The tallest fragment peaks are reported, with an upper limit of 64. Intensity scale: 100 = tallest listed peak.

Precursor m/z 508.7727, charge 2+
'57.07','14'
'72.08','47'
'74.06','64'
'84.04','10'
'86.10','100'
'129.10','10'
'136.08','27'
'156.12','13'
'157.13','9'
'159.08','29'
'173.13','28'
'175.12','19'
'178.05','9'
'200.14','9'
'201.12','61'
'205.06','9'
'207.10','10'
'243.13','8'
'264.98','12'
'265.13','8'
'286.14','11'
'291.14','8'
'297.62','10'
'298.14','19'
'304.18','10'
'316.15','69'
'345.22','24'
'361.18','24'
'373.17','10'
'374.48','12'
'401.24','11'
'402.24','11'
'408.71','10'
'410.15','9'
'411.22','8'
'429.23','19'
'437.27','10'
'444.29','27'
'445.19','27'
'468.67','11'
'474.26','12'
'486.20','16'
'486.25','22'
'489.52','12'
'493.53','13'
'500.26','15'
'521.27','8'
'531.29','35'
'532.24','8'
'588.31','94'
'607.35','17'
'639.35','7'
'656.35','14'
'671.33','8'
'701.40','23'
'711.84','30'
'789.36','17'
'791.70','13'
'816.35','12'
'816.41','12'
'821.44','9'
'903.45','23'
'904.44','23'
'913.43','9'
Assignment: LSDLGGLADR
How sure: 99%
Elemental formula: C42H73N13O16 | Error: +1.0 ppm | Matched intensity: 49% | Backbone bonds with an ion: 8 of 9 | Observed mass: 1015.531 Da | Stretches of unproven order: A8-D9
Matched peaks: imm. L/I 86.10 | a_2 173.13 | y_1 175.12 | b_2 201.12 | b_3-H2O 298.14 | b_3 316.15 | y_3 361.18 | int SDLG 373.17 | a_4 401.24 | y_8²⁺ 408.71 | b_4-H2O 411.22 | b_4 429.23 | y_4 474.26 | b_5 486.25 | p-NH3²⁺ 500.26 | y_5 531.29 | y_6 588.31 | b_7 656.35 | y_7 701.40 | y_8 816.41 | y_9 903.45

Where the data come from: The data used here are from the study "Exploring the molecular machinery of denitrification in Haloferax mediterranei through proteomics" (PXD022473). The sample derives from Haloferax mediterranei ATCC 33500. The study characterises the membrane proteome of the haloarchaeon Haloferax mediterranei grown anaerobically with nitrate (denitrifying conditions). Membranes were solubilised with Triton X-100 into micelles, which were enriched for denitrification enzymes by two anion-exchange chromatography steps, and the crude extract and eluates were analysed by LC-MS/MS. Sample details: strain: R-4 (ATCC 33500); material: membrane fraction (detergent micelles); genotype: wild type; treatment: anaerobic with 50 mM nitrate (denitrifying); time: 6 days anaerobic incubation; medium: 20% salt water with 0.5% yeast extract; extract: Triton X-100 solubilised membrane proteins; method: reversed-phase peptide LC, positive ESI QTOF, Auto MS/MS. Peptides were produced with trypsin as the protease. These are CID spectra.